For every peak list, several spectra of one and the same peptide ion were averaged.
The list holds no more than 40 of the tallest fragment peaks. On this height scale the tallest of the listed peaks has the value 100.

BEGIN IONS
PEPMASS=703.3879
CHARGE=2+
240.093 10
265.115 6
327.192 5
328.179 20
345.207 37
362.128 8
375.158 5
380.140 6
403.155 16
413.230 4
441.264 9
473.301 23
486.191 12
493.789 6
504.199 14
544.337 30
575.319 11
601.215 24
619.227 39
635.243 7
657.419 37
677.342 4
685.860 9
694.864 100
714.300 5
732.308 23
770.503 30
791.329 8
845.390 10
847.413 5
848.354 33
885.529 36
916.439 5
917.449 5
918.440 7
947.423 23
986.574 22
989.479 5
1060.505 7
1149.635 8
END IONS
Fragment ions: 345.207 [y3 +PTK], 473.301 [y4 +K], 544.337 [y5 +A], 657.419 [y6 +L], 770.503 [y7 +L], 885.529 [y8 +D], 986.574 [y9 +T], 493.789 [y9++], 1149.635 [y10 +Y], 575.319 [y10++], 327.192 [y3-H2O], 328.179 [y3-NH3], 240.093 [b2-NH3], 403.155 [b3-NH3], 504.199 [b4-NH3], 619.227 [b5-NH3], 732.308 [b6-NH3], 845.390 [b7-NH3], 694.864 [p-NH3++], 265.115 [int(YT)], 362.128 [int(YTD-H2O)], 380.140 [int(YTD)], 413.230 [int(DLLA)]
First choice: QQYTDLLAKPTK
Match confidence: very strong
Elemental formula: C63H104N16O20 | Explained intensity: 74% | Bond coverage: 8 of 11 | Order taken from the database: P10-K12

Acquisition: Material from Zea mays was analysed. Ion dissociation was performed by CID.